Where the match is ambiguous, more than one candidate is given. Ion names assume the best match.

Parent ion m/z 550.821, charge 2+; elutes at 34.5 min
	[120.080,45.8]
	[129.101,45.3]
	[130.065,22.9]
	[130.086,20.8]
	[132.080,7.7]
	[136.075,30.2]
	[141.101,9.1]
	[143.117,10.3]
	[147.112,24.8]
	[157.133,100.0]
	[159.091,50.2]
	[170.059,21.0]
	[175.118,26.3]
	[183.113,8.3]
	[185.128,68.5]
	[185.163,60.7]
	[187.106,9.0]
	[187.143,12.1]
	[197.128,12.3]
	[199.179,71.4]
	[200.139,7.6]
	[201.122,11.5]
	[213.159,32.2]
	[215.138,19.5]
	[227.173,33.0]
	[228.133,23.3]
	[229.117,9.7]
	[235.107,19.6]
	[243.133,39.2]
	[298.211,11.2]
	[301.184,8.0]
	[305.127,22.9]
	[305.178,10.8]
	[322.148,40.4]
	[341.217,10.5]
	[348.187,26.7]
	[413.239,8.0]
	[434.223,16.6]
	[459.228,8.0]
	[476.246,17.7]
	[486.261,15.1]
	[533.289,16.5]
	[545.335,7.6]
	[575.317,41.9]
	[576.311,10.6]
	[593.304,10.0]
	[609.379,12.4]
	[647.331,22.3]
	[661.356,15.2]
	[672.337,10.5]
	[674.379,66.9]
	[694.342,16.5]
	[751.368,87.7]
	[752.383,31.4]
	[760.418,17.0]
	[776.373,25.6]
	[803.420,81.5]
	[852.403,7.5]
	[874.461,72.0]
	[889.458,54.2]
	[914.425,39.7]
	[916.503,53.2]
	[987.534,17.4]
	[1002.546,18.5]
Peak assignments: 147.112 -> y1 | 305.178 -> y3 | 434.223 -> y4 | 533.289 -> y5 | 647.331 -> y6 | 760.418 -> y7 | 874.461 -> y8 | 987.534 -> y9 | 227.173 -> b2 | 341.217 -> b3 | 129.101 -> y1-H2O | 130.086 -> y1-NH3 | 200.139 -> y2-H2O | 201.122 -> y2-NH3 | 199.179 -> a2
Proposed peptide: ILNINVESAK
Certainty: 0.99
Not ruled out: none found
Modified residues: none | Calculated mass: 1099.6237 Da | Intensity explained: 22% | Source protein: FANCI helical domain-containing protein (fnci-1, Q7Z151) | Protein positions: 343-352 | Observed mass: 1099.627 Da | Residues whose order the peaks leave open: S8-A9

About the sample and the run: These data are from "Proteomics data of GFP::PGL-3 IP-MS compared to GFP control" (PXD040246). The sample originates from Caenorhabditis elegans. The sample: material: embryos; treatment: heat stress (26 °C); extract: GFP-Trap immunoprecipitation. Enzymatic digestion was performed using trypsin. Instrument used: Orbitrap Exploris 480. Fragmentation used: HCD.